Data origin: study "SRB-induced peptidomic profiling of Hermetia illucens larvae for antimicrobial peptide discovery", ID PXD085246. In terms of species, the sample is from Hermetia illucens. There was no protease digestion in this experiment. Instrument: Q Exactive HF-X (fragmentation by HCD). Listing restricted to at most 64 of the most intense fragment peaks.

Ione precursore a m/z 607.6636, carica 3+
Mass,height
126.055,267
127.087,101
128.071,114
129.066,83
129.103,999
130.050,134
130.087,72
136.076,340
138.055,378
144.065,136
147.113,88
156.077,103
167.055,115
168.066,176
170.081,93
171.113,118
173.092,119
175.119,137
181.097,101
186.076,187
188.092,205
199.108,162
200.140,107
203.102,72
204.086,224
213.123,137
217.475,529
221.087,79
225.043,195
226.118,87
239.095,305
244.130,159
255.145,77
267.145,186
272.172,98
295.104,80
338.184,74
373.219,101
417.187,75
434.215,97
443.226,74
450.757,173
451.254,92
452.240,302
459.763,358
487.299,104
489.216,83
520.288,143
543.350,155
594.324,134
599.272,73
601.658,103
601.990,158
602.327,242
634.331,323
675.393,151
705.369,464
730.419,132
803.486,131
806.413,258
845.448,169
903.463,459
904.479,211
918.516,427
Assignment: YNRIKKDPTANFTPR (99%)
PTMs: none
Chemical formula: C81H129N25O23
Calculated mass: 1819.9693 Da
Precursor mass error: -0.2 ppm
Share of listed intensity explained: 41%
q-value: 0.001
Protein match: Alpha-1,4 glucan phosphorylase (HERILL_LOCUS2642, A0A7R8YRF0)
Position in protein: 588-602
Protein's organism: Hermetia illucens
Measured neutral mass: 1819.969 Da
Annotation: immonium Y = 136.08, y1 = 175.12, y2-17 = 255.15, y2 = 272.17, y3 = 373.22, b3-17 = 417.19, b3 = 434.22, b7-18(2+) = 450.76, b7-17(2+) = 451.25, y8(2+) = 452.24, b7(2+) = 459.76, y4 = 520.29, b10(2+) = 594.32, precursor-18(3+) = 601.66, precursor-17(3+) = 601.99, precursor-17(3+) M+1 = 602.33, y5 = 634.33, b5 = 675.39, y6 = 705.37, b6 = 803.49, y7 = 806.41, y8 = 903.46, b7 = 918.52